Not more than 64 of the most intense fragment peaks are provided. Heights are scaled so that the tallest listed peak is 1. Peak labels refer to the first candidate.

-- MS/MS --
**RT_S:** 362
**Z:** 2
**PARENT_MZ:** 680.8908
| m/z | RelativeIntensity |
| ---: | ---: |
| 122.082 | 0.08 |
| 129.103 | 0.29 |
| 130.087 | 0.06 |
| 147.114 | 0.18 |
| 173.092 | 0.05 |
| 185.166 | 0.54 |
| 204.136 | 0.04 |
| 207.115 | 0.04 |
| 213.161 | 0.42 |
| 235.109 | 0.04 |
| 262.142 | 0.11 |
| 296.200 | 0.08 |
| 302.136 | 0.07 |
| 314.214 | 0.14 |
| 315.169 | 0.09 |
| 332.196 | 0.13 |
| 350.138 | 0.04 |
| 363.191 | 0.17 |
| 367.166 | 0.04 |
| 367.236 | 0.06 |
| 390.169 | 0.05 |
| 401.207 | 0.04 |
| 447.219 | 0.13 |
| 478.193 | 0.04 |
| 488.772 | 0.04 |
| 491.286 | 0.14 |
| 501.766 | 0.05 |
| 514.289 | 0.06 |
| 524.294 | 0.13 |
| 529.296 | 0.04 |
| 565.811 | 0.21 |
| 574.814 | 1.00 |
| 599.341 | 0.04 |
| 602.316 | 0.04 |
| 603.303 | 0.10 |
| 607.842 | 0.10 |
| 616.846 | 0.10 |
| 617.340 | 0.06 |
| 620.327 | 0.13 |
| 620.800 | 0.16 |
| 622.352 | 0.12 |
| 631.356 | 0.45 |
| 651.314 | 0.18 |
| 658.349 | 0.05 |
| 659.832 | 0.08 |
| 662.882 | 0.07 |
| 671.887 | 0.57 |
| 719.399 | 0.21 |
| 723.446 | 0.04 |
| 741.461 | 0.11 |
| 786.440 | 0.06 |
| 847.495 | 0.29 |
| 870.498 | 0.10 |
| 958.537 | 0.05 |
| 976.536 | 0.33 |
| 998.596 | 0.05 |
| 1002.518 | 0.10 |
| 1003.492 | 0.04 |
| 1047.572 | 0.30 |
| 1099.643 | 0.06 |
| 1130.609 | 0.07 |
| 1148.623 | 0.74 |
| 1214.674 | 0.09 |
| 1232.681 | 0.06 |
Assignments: [(129.103, "y1-H2O"), (130.087, "y1-NH3"), (147.114, "y1"), (173.092, "internal-TA"), (185.166, "a2"), (213.161, "b2"), (262.142, "y2"), (296.200, "b3-H2O"), (302.136, "internal-TAE"), (314.214, "b3"), (363.191, "y3"), (367.236, "b4-H2O"), (488.772, "y8++"), (491.286, "y4"), (514.289, "b5"), (524.294, "y9++"), (565.811, "y10-H2O++"), (574.814, "y10++"), (602.316, "y5-H2O"), (603.303, "y5-NH3"), (607.842, "b11++"), (620.327, "y5"), (622.352, "y11-H2O++"), (631.356, "y11++"), (671.887, "precursor-H2O++"), (719.399, "y6"), (723.446, "b7-H2O"), (741.461, "b7"), (847.495, "y7"), (870.498, "b8"), (976.536, "y8"), (998.596, "b9"), (1047.572, "y9"), (1099.643, "b10"), (1130.609, "y10-H2O"), (1148.623, "y10"), (1214.674, "b11")]
Best hit: VLTAEKVEKTDK
Match confidence: 99%
Share of listed intensity explained: 80%; Backbone bonds with an ion: 11 of 11; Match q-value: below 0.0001; Neutral mass: 1359.767 Da

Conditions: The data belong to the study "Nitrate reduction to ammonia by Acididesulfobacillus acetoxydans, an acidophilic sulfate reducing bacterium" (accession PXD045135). Taxon: Acididesulfobacillus acetoxydans. Sample details: strain: DSM 29876; material: cells; medium: anoxic basal medium with glycerol and yeast extract; time: mid-exponential phase; treatment: nitrate as electron acceptor (20 mM nitrate). Proteins were subjected to digestion with trypsin. Precursors were fragmented using HCD; instrument: Orbitrap Exploris 480.